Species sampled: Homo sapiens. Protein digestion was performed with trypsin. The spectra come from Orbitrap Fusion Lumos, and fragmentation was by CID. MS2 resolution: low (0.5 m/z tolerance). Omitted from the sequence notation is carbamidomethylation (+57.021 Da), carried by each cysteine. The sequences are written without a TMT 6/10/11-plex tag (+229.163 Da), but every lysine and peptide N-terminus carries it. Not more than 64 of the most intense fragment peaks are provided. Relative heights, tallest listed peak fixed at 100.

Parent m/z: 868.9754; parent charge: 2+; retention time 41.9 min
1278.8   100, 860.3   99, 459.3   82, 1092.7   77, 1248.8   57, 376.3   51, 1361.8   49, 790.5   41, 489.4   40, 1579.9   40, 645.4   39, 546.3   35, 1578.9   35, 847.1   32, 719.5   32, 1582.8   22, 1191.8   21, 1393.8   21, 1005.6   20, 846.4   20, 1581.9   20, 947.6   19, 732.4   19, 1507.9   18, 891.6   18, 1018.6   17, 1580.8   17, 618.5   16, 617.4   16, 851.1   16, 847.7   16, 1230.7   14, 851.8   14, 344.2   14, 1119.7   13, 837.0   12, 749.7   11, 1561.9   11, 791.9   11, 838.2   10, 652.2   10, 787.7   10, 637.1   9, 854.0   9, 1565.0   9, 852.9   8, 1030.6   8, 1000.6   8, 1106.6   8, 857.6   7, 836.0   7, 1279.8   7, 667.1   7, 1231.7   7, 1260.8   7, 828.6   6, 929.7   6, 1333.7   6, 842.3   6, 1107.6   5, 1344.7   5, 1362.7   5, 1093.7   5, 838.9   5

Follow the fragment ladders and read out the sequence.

For the precursor at m/z 868.9754 in charge state 2+, the neutral mass is 1735.936 Da.

In the y series, reading runs from the C-terminus and begins at water plus a proton (19.018):
y1 376.3: +357.3 = K(+229.16)
y2 489.4: +113.1 = L/I
y3 618.5: +129.1 = E
y4 719.5: +101.0 = T
y5 790.5: +71.0 = A
y6 891.6: +101.1 = T
y7 1005.6: +114.0 = N
y8 1092.7: +87.1 = S
y9 1191.8: +99.1 = V
y10 1278.8: +87.0 = S
y11 1393.8: +115.0 = D
From the end of the y ladder to the whole peptide (MH+): 343.1 = N with the terminal +229.16

The b series is read from the N-terminus and starts from a proton (1.007):
b1 344.2: +343.2 = N with the terminal +229.16
b2 459.3: +115.1 = D
b3 546.3: +87.0 = S
b4 645.4: +99.1 = V
b5 732.4: +87.0 = S
b6 846.4: +114.0 = N
b7 947.6: +101.2 = T
b8 1018.6: +71.0 = A
b9 1119.7: +101.1 = T
b10 1248.8: +129.1 = E
b11 1361.8: +113.0 = L/I
Remaining mass between the last b ion and MH+ - H2O: 357.1 = K(+229.16)

Assigned peptide NDSVSNTATEIK, theoretical mass 1735.936 Da. The mass differences alone cannot distinguish L from I.

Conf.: almost certain, 99%
Ions assigned:
b1	344.2
y1	376.3
b2	459.3
y2	489.4
b3	546.3
a4	617.4
y3	618.5
b4	645.4
y4	719.5
b5	732.4
y5	790.5
b6-H2O	828.6
b6	846.4
precursor-H2O++	860.3
y6	891.6
b7-H2O	929.7
b7	947.6
b8-H2O	1000.6
y7	1005.6
b8	1018.6
y8	1092.7
y8 13C	1093.7
b9	1119.7
y9	1191.8
b10-H2O	1230.7
b10	1248.8
y10-H2O	1260.8
y10	1278.8
y10 13C	1279.8
a11	1333.7
b11-NH3	1344.7
b11	1361.8
b11 13C	1362.7
y11	1393.8